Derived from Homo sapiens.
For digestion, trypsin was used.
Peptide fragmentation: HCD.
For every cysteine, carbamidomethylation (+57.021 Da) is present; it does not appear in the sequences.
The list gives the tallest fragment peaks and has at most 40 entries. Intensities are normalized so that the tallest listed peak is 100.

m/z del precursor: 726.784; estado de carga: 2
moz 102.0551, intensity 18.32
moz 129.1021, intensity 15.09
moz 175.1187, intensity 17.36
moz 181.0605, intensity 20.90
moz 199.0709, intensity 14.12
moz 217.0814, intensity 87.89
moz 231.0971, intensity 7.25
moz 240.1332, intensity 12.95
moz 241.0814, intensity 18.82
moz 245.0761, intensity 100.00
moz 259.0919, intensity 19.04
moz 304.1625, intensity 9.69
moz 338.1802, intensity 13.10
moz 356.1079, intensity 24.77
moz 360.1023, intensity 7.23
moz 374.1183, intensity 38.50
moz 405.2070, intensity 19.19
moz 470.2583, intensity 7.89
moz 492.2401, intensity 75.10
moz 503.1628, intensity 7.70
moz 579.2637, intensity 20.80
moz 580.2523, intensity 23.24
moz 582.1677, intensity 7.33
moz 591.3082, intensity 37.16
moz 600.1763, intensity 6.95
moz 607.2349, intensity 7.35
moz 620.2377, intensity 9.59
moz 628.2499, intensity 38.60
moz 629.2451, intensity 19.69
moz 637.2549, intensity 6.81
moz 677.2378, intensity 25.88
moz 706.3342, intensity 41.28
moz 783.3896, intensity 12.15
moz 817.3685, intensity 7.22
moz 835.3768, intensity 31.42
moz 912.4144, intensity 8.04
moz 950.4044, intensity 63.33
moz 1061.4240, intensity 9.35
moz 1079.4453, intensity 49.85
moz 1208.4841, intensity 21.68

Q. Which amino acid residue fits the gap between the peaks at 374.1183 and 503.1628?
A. The spacing comes out at 129.0445. That corresponds to glutamate (E), residue mass 129.0426.

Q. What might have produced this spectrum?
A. DEEEDEDVSTER
How sure: 99%

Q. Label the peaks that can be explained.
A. 102.0551 [Imm-E]; 175.1187 [y(1)]; 217.0814 [a(2)]; 231.0971 [internal TE]; 241.0814 [internal EE-H2O]; 245.0761 [b(2)]; 259.0919 [internal EE]; 304.1625 [y(2)]; 356.1079 [b(3)-H2O]; 360.1023 [internal DED]; 374.1183 [b(3)]; 405.2070 [y(3)]; 492.2401 [y(4)]; 503.1628 [b(4)]; 591.3082 [y(5)]; 600.1763 [b(5)-H2O]; 706.3342 [y(6)]; 817.3685 [y(7)-H2O]; 835.3768 [y(7)]; 950.4044 [y(8)]; 1079.4453 [y(9)]; 1208.4841 [y(10)]

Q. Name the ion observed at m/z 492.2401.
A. Ion: y(4). m/z: 492.2401. Corresponds to the last 4 residues (STER), charge 1+.